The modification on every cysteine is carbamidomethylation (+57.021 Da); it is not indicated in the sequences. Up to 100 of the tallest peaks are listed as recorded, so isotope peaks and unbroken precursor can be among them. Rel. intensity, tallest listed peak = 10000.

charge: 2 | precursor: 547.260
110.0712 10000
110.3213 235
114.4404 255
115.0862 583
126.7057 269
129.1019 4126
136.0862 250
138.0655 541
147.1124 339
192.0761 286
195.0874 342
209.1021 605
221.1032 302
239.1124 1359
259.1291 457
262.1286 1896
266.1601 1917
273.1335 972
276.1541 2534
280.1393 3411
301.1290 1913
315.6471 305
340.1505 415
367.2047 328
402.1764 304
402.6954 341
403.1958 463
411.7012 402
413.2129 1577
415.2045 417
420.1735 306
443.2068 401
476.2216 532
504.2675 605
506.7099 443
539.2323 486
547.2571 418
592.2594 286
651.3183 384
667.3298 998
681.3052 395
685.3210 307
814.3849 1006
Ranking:
1. AAHYHTHKE | confident
Mods: none; Chemical formula: C48H68N16O14; Monoisotopic mass: 1092.5101 Da; Explained intensity: 75%; Bond coverage: 5 of 8; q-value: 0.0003; Residues the ladder does not order: H5-T6, K8-E9
Matched peaks: 276.1541 is y2 | 413.2129 is y3 | 651.3183 is y5 | 814.3849 is y6 | 476.2216 is y7^2 | 280.1393 is b3 | 443.2068 is b4 | 681.3052 is b6 | 259.1291 is y2-NH3 | 262.1286 is b3-H2O | 115.0862 is a2 | 415.2045 is a4 | 547.2571 is prec^2 | 209.1021 is internal AH | 221.1032 is internal HT-H2O | 239.1124 is internal HT | 266.1601 is internal HK | 273.1335 is internal HY-CO | 301.1290 is internal HY | 367.2047 is internal THK | 402.1764 is internal YHT | 504.2675 is internal HTHK | 539.2323 is internal HYHT | 110.0712 is H immonium

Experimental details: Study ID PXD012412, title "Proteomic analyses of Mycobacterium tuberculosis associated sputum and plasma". Species in the dataset: Mycobacterium tuberculosis and Homo sapiens. The sample: extract: FASP tryptic digest. For digestion, trypsin was used. The measurements used Q Exactive as the mass spectrometer and HCD for fragmentation.